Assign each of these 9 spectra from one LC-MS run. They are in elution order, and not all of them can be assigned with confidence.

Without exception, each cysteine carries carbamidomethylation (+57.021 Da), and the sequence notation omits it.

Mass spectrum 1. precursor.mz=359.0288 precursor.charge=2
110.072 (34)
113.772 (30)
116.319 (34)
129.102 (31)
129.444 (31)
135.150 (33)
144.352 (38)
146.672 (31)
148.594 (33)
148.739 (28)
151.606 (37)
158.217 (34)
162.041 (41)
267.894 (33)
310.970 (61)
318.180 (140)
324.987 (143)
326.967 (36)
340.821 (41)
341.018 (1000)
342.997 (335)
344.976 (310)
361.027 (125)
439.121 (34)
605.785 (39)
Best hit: unknown
Observed mass: 716.043 Da

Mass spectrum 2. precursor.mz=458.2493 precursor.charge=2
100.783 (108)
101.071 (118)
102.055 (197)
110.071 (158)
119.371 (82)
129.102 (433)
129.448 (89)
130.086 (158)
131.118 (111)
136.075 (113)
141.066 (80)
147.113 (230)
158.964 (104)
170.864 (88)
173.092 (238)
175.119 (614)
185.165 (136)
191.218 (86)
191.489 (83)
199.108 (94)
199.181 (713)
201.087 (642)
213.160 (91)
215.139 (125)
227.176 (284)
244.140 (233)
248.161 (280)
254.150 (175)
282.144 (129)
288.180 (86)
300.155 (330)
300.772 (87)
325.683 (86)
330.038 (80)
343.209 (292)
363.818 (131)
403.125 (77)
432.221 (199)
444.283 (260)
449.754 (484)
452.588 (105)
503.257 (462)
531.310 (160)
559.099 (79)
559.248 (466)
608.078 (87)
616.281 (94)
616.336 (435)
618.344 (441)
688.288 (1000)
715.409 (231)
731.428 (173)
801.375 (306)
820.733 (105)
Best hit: AEVIAAADR
Confidence in the match: high, 90%
Modified residues: none
Molecular formula: C38H66N12O14
Intensity explained: 28%
Bonds covered: 5 of 8
Observed mass: 914.484 Da
Order taken from the database: A1-E2, A6-D8
Annotated peaks: b2 201.087 | y1 175.119 | y5 503.257 | y6 616.336 | b3 300.155 | a2 173.092 | y7 715.409 | y4 432.221 | imm(E) 102.055 | b3-18 282.144

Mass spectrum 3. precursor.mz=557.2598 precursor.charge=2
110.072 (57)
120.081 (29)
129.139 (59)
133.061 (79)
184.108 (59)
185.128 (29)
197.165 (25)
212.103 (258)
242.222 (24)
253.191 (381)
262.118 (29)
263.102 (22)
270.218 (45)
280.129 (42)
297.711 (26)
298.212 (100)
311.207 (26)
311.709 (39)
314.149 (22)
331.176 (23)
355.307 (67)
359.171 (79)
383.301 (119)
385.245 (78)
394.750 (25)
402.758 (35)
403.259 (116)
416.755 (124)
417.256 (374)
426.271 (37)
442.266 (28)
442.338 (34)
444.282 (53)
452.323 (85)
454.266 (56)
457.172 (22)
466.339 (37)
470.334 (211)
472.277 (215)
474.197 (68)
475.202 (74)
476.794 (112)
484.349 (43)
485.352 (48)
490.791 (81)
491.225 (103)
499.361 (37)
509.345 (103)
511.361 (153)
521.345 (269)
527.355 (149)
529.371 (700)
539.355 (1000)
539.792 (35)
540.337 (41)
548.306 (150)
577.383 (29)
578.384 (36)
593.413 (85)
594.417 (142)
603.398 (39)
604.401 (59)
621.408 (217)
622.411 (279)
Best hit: unknown
Observed mass: 1112.505 Da

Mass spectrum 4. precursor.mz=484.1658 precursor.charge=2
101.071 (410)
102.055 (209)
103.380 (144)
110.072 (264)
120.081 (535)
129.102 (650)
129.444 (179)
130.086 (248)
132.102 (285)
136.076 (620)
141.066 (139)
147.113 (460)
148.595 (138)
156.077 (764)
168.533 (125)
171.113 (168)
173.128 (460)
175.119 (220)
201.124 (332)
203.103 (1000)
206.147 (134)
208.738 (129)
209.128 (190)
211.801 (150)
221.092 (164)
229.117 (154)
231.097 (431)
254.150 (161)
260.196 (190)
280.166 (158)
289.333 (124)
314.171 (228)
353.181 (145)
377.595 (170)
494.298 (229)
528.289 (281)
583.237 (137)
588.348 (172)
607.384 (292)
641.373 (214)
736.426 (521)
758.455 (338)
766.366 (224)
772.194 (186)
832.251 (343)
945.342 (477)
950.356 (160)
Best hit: no confident match
Observed mass: 966.317 Da

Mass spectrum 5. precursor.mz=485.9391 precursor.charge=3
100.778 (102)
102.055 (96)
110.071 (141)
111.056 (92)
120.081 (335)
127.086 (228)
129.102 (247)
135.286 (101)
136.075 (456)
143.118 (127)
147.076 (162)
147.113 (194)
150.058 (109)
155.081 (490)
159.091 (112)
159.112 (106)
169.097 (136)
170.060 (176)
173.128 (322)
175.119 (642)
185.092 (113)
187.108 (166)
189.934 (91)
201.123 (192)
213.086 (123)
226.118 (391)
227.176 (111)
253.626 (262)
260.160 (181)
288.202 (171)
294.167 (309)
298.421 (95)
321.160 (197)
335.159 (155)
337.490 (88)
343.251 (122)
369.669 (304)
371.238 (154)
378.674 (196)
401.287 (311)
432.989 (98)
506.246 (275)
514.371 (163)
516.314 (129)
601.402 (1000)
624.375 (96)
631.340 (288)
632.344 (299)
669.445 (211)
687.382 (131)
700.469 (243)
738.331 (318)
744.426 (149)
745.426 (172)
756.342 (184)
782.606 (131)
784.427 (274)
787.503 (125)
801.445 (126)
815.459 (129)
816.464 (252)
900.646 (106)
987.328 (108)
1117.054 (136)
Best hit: not identified
Observed mass: 1454.795 Da
Seems to contain ions of: GPALDVLER (2+), giving b2 155.081 | y1 175.119 | b3 226.118 | y4 516.314 | y5 631.340 | y6 744.426 | y7 815.459

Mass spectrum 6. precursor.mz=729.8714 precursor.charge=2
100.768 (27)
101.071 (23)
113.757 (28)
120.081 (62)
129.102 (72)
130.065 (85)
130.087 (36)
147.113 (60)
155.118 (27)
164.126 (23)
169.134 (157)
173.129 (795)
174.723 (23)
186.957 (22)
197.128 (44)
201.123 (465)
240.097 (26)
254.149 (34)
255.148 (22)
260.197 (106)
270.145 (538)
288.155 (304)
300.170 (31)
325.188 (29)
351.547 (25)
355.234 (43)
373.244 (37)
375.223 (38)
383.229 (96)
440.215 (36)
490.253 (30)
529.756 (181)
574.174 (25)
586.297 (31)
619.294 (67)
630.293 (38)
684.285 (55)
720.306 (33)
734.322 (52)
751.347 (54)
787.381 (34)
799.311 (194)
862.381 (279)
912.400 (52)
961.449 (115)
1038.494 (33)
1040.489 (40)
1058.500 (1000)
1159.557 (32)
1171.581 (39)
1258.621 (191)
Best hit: TVSLPVGADEDDIK
Confidence in the match: very high, 99%
Modified residues: none
Molecular formula: C62H103N15O25
Intensity explained: 82%
Bonds covered: 11 of 13
Observed mass: 1457.728 Da
Order taken from the database: T1-V2, G7-A8
Annotated peaks: y10 1058.500 | a2 173.129 | b3-18 270.145 | b2 201.123 | b3 288.155 | y8 862.381 | y12 1258.621 | y10^2+ 529.756 | internal PV-28 169.134 | y9 961.449 | y2 260.197 | b4-18 383.229 | y1-18 129.102 | y5 619.294 | y1 147.113 | y6 734.322 | internal PV 197.128 | y10-18 1040.489 | y11 1171.581 | y3 375.223 | internal PVGAD 440.215 | y1-17 130.087 | internal PVG 254.149 | y11^2+ 586.297 | y4 490.253 | internal PVGA 325.188

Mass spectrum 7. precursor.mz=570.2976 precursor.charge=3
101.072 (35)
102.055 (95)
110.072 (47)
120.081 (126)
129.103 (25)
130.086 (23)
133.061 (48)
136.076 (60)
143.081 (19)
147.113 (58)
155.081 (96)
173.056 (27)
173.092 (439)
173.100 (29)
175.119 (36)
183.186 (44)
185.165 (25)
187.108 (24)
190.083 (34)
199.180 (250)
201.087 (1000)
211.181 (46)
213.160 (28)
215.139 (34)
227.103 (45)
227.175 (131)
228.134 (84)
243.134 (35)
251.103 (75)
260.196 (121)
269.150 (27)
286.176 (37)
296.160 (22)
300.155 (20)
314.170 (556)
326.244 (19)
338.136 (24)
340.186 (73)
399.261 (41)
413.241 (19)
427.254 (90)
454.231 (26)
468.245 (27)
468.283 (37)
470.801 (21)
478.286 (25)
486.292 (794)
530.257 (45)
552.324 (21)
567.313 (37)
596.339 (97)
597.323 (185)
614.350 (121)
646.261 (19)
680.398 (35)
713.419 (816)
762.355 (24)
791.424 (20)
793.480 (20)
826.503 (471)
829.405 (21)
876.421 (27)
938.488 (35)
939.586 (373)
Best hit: not identified
Observed mass: 1707.871 Da
Seems to contain ions of: AELIVQPELK (2+), giving y1 147.113 | b2 201.087 | y2 260.196 | b3 314.170 | b4 427.254 | y4 486.292 | y5 614.350 | y6 713.419 | y7 826.503 | y8 939.586

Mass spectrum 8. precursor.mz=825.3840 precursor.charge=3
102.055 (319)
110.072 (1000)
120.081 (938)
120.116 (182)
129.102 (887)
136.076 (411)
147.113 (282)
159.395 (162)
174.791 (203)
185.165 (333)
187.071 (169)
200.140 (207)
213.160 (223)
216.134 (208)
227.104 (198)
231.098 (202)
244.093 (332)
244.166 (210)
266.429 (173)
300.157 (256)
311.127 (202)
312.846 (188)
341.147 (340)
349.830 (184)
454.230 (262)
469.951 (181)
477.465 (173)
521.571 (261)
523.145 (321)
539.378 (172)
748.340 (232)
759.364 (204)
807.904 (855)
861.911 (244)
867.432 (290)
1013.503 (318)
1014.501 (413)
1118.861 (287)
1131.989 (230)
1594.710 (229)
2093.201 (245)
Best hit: no peptide assigned
Observed mass: 2473.130 Da

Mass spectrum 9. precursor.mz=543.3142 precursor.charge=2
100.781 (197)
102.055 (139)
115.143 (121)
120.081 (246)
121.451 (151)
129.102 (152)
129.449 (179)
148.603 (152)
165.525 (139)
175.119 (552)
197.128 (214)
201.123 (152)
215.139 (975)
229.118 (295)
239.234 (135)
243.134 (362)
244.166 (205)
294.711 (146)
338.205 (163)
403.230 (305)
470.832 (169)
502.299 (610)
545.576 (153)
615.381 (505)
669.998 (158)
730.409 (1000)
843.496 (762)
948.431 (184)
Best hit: EIIDLVLDR
Confidence in the match: moderate, 75%
Lower-ranked matches: ELIDLVLDR - very low, 20%
These differ only by I and L, which have the same mass.
Observed mass: 1084.614 Da
Annotated peaks (first sequence): y6 730.409 | a2 215.139 | y7 843.496 | y4 502.299 | y1 175.119 | y5 615.381 | b2 243.134 | y3 403.230 | internal ID 229.118 | b3-18 338.205 | internal ID-28 201.123 | a1 102.055

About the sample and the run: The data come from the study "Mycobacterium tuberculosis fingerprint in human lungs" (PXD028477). Species in the dataset: Homo sapiens and Mycobacterium tuberculosis H37Rv. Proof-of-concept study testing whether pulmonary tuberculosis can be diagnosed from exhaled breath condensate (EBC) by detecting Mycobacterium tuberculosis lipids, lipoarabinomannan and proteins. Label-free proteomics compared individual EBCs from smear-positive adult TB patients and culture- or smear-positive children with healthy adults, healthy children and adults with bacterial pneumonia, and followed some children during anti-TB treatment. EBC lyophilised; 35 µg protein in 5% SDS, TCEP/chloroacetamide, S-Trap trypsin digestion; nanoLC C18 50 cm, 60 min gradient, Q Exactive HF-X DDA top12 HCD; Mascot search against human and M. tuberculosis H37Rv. Conditions of this sample: material: exhaled breath condensate; extract: total protein, trypsin digest. Protease for the digest: trypsin. Note that the instrument was Q Exactive HF-X.